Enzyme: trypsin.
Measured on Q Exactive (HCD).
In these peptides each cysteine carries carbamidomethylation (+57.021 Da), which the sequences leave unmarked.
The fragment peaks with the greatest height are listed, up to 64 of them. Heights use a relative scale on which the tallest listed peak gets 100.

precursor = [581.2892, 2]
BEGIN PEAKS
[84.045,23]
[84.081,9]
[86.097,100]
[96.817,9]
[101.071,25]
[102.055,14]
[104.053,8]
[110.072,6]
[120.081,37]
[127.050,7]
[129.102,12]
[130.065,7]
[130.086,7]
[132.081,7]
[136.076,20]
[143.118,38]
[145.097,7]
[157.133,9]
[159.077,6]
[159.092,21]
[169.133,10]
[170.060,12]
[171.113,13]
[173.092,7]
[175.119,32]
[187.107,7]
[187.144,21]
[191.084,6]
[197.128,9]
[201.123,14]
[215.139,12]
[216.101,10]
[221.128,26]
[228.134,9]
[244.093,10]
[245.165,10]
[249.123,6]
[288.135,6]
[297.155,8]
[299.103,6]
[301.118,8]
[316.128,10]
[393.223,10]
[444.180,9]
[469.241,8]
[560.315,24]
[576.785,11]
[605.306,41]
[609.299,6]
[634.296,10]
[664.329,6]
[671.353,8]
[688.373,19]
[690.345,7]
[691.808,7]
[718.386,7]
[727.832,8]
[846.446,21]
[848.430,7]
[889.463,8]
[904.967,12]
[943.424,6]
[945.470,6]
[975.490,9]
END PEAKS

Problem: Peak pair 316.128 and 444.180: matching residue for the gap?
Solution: Taking the difference yields 128.052, in agreement with glutamine (Q), residue mass 128.059.

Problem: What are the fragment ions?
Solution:
175.119 y1 +R
393.223 y3 +FA
605.306 y5 +PD
718.386 y6 +I
846.446 y7 +Q
975.490 y8 +E
316.128 b2 +WE
444.180 b3 +Q
288.135 a2
84.045 imm E-H2O
86.097 imm L/I
101.071 imm Q
102.055 imm E
120.081 imm F
159.092 imm W

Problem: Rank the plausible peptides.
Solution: WEQIPDFAR
Assignment confidence: 99%

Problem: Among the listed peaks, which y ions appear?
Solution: y1, y3, y5, y6, y7 and y8.

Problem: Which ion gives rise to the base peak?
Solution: Ion imm L/I is the peak at m/z 86.097: the immonium ion of leucine or isoleucine.

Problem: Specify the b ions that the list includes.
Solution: b2 and b3.

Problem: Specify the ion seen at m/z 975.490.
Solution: Assignment for m/z 975.490: y8, i.e. the last 8 residues (EQIPDFAR), charge 1+.